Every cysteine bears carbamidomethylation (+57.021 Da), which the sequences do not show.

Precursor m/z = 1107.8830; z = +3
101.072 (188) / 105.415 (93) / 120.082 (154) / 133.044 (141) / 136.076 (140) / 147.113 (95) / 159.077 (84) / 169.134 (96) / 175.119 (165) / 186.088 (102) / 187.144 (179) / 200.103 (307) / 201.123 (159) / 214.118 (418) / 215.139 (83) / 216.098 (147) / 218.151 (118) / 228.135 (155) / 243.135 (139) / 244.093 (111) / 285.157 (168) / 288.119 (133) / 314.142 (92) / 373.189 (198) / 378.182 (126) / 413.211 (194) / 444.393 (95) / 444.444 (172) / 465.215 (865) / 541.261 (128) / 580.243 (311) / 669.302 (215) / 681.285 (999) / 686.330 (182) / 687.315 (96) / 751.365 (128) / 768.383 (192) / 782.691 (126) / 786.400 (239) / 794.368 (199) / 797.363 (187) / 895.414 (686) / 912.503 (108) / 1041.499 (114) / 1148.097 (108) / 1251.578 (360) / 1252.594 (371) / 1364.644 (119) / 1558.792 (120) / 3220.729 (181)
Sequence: VNAQCLVTGESLAQVASQTIENLTITDSCAK (confidence 0.90)
Chemical formula: C137H233N39O52S2
Theoretical neutral mass: 3320.6228 Da
Error: +1.3 ppm
Cleavages seen: 13 of 30
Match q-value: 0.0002
Observed mass: 3320.627 Da
Order taken from the database: V1-N2, C5-L6, V7-I20, E21-L23
Matched peaks: 147.113 (y1 +K), 218.151 (y2 +A), 378.182 (y3 +C), 465.215 (y4 +S), 580.243 (y5 +D), 681.285 (y6 +T), 794.368 (y7 +I), 895.414 (y8 +T), 1251.578 (y11 +ENL), 214.118 (b2 +VN), 285.157 (b3 +A), 413.211 (b4 +Q), 686.330 (b6 +CL), 201.123 (y2-17), 669.302 (b6-17), 768.383 (b7-17), 159.077 (int TG), 186.088 (int NA), 187.144 (int TI-28), 200.103 (int AQ), 215.139 (int TI), 216.098 (int SQ), 228.135 (int QV), 243.135 (int IE), 244.093 (int EN), 288.119 (int TGE), 373.189 (int CLV), 101.072 (imm. Q), 133.044 (imm. C(cam))

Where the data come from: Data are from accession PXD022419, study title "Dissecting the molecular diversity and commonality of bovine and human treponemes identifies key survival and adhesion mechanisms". Sample conditions: material: cell pellet. The protease here was trypsin. Spectrometer: Q Exactive.